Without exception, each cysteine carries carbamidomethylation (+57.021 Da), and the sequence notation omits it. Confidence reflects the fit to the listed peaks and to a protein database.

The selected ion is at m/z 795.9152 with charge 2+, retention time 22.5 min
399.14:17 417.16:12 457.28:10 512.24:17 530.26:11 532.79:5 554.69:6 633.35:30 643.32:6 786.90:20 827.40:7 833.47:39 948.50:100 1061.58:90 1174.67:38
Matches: {"EASELIDSIGSDVKK": "90%"}
Modified residues: none
Formula: C67H115N17O27
Error: +0.6 ppm
Intensity explained: 86%
Bonds covered: 5 of 14
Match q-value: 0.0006
Observed mass: 1589.816 Da
Residues the ladder does not order: E1-E4, S8-I9, G10-K15
Peak labels: y_9 = 948.50, y_10 = 1061.58, y_8 = 833.47, y_11 = 1174.67, y_6 = 633.35, precursor-H2O++ = 786.90, b_5-H2O = 512.24, b_4 = 417.16, b_6 = 643.32

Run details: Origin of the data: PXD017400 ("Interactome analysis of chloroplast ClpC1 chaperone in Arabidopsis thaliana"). Source organism: Arabidopsis thaliana. Conditions of this sample: material: rosette leaf, StrepTactin affinity eluate. The digestion used trypsin. Instrument of acquisition: Q Exactive.